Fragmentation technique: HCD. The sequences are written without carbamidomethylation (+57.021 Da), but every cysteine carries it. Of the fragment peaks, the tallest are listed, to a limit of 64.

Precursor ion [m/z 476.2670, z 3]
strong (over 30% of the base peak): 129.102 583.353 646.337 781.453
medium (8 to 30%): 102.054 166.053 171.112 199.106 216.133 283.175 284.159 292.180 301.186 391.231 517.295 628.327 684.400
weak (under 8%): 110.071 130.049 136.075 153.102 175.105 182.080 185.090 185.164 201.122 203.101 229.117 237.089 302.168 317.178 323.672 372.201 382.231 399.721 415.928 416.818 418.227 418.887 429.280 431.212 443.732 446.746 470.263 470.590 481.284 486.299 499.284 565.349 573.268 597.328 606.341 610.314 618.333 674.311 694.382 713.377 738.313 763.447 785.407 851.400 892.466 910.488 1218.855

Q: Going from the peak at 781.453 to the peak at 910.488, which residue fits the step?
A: The gap amounts to 129.035; the matching residue is glutamate (E) at residue mass 129.043.

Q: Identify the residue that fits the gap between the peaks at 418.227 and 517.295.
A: Taking the difference yields 99.068, in agreement with valine (V), residue mass 99.068.

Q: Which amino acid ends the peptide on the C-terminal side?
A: The residue is lysine (K).

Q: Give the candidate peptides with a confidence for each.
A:
1. SKTTVEPTPGKGPK, 0.99

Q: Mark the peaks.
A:
immonium E	102.054
y1-H2O	129.102
internal TT-CO	175.105
internal TT-H2O	185.090
b2-NH3	199.106
internal TV	201.122
internal TT	203.101
b2	216.133
internal VE	229.117
y3-H2O	283.175
y3-NH3	284.159
y6++	292.180
y3	301.186
internal TTV	302.168
b3	317.178
b6++	323.672
b7++	372.201
y8++	391.231
b4	418.227
y4	429.280
internal TTVE	431.212
y9-H2O++	446.746
precursor-H2O+++	470.263
precursor-NH3+++	470.590
y5	486.299
b5-H2O	499.284
b5	517.295
y6	583.353
y12-H2O++	597.328
b6-H2O	628.327
b6	646.337
y7	684.400
y8-H2O	763.447
y8	781.453
y9	910.488